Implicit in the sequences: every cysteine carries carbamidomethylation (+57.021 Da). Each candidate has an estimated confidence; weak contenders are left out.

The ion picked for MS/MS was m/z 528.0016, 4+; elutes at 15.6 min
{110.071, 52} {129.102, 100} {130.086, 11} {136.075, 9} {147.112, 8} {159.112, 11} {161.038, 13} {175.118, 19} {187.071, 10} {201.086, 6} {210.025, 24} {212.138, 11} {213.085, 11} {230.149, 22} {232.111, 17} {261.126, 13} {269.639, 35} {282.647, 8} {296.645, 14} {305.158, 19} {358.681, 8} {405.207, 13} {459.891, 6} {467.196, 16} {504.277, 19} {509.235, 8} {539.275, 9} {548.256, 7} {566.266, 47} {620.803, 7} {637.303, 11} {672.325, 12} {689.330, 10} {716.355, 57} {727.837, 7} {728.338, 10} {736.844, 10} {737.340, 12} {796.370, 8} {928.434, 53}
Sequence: SAHGNVAEGETKPDPDVTER, fairly high
PTMs: none; Calculated mass: 2107.9770 Da; Mass error: +0.1 ppm; Bonds covered: 9 of 19; Species: Homo sapiens; Neutral mass: 2107.977 Da; Order not fixed by the main ion series: S1-N5, G9-K12, P13-D14, P15-D16, T18-E19
Annotation: 175.118 -> y1; 405.207 -> y3; 504.277 -> y4; 716.355 -> y6; 358.681 -> y6++; 928.434 -> y8; 672.325 -> y12++; 736.844 -> y13++; 467.196 -> b5; 566.266 -> b6; 637.303 -> b7; 727.837 -> y13-H2O++; 728.338 -> y13-NH3++; 548.256 -> b6-H2O; 187.071 -> int EG; 201.086 -> int AE; 212.138 -> int TK-H2O; 213.085 -> int PD; 230.149 -> int TK; 110.071 -> H immonium; 737.340 -> y13++ iso1

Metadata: Sample source (organism): Homo sapiens. Fragmented using HCD.